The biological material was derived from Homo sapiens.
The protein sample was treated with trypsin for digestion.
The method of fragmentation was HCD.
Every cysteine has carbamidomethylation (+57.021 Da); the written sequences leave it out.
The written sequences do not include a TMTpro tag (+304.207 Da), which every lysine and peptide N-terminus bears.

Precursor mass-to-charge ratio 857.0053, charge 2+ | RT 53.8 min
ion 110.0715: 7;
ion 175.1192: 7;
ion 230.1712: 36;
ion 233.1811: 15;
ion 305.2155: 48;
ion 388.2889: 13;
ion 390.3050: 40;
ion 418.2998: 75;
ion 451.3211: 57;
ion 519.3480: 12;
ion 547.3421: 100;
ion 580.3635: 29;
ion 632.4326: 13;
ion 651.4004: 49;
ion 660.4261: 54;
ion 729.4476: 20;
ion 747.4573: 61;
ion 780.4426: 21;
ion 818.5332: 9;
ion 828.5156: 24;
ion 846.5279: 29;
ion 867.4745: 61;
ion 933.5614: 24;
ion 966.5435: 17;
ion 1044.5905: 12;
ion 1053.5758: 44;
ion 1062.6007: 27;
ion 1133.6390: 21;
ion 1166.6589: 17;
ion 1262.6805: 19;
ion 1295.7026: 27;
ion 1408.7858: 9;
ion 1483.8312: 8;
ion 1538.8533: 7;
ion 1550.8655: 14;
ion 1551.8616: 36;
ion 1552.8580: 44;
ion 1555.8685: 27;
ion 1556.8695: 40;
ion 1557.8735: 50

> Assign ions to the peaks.
451.32: y1; 580.36: y2; 651.40: y3; 780.44: y4; 867.47: y5; 966.54: y6; 1053.58: y7; 1166.66: y8; 1295.70: y9; 418.30: b1; 547.34: b2; 660.43: b3; 747.46: b4; 846.53: b5; 933.56: b6; 1062.60: b7; 1133.64: b8; 1262.68: b9; 729.45: b4-18; 828.52: b5-18; 1044.59: b7-18; 390.31: a1; 519.35: a2; 632.43: a3; 818.53: a5; 305.22: intact tag

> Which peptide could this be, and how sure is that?
* IEISVSEAEK: high

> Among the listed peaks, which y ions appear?
y1, y2, y3, y4, y5, y6, y7, y8 and y9.

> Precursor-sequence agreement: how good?
The m/z should be 856.9999 in theory, so the error is +6.3 ppm.

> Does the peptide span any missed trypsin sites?
None.